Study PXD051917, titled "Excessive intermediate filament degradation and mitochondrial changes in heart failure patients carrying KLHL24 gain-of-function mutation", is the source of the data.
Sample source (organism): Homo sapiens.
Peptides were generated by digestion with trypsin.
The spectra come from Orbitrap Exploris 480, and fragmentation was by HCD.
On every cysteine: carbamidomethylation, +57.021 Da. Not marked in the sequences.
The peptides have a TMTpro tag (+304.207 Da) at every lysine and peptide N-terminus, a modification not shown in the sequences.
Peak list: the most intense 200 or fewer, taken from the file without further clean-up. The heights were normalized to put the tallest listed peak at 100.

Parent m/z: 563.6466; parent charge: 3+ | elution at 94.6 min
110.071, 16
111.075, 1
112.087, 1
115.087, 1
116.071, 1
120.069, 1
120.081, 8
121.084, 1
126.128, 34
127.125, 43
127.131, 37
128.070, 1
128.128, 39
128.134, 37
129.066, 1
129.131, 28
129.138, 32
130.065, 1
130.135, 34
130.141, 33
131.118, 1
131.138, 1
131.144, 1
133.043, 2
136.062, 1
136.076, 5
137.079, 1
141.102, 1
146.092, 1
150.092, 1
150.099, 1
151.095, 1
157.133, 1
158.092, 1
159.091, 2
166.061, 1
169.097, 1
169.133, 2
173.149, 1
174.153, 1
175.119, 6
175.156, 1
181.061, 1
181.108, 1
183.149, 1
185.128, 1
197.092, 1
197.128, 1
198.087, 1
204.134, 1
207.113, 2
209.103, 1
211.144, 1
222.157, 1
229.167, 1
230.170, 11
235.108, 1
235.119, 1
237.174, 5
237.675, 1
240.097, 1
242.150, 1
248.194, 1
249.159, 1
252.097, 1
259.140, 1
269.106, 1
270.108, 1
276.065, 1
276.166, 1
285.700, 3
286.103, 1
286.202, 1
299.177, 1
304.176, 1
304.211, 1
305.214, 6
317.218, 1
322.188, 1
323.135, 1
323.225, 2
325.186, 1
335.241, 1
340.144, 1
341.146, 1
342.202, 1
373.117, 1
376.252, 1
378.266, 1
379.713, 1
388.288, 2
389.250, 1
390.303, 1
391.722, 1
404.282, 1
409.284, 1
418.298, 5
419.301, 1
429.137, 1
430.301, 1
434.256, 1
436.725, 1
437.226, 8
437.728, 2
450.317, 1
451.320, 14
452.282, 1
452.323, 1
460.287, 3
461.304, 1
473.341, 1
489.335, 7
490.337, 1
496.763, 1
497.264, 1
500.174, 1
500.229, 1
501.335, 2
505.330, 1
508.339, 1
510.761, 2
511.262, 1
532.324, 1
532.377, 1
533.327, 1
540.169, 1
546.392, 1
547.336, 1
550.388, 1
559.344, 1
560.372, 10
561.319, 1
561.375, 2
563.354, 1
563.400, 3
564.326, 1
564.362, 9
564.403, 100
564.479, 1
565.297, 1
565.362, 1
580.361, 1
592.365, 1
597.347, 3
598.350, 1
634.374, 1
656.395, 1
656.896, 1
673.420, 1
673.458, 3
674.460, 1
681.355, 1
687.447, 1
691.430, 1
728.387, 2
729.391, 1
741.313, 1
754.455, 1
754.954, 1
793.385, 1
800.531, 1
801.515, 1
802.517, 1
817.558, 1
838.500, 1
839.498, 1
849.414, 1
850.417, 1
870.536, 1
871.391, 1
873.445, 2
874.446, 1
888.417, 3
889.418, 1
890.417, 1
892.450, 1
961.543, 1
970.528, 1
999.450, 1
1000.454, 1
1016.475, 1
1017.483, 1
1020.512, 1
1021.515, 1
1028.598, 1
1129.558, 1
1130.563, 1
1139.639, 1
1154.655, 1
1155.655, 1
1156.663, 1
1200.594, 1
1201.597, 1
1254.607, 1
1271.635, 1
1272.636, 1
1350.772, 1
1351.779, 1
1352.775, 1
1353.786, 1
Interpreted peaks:
y(1)	175.119
y(2)	276.166
y(3)	389.250
y(4)	460.287
y(5)	597.347
y(5)++	299.177
y(6)	728.387
y(7)	888.417
y(8)	1016.475
y(9)	1129.558
y(10)	1200.594
y(11)	1271.635
b(1)	418.298
b(2)	489.335
b(3)	560.372
b(4)	673.458
b(5)	801.515
b(6)	961.543
y(1)-NH3	158.092
y(2)-NH3	259.140
y(7)-NH3	871.391
y(8)-NH3	999.450
y(8)-NH3++	500.229
y(11)-NH3	1254.607
a(1)	390.303
a(3)	532.377
int HAL	322.188
int MHA	340.144
int CMH	429.137
int CMHA	500.174
Imm-H	110.071
Imm-R-NH3	112.087
Imm-C(cam)	133.043
tag ion	305.214
reporter	126.128
reporter	127.125
reporter	127.131
reporter	128.128
reporter	128.134
reporter	129.131
reporter	129.138
reporter	130.135
reporter	130.141
reporter	131.138
reporter	131.144
Imm-H M+1	111.075
b(1) M+1	419.301
b(2) M+1	490.337
b(3) M+1	561.375
y(5) M+1	598.350
b(4) M+1	674.460
y(6) M+1	729.391
b(5) M+1	802.517
y(7) M+1	889.418
y(7) M+2	890.417
y(8)-NH3 M+1	1000.454
y(8) M+1	1017.483
y(9) M+1	1130.563
y(10) M+1	1201.597
y(11) M+1	1272.636
Rank 1: IAALQCMHALTR 99%
Elemental formula: C66[13C]7H126N20[15N]2O19S2; Calculated monoisotopic mass: 1687.9187 Da; Explained intensity: 62%; Protein match: MMS19 nucleotide excision repair protein homolog (MMS19, Q96T76); Residues: 972-983; Measured neutral mass: 1687.918 Da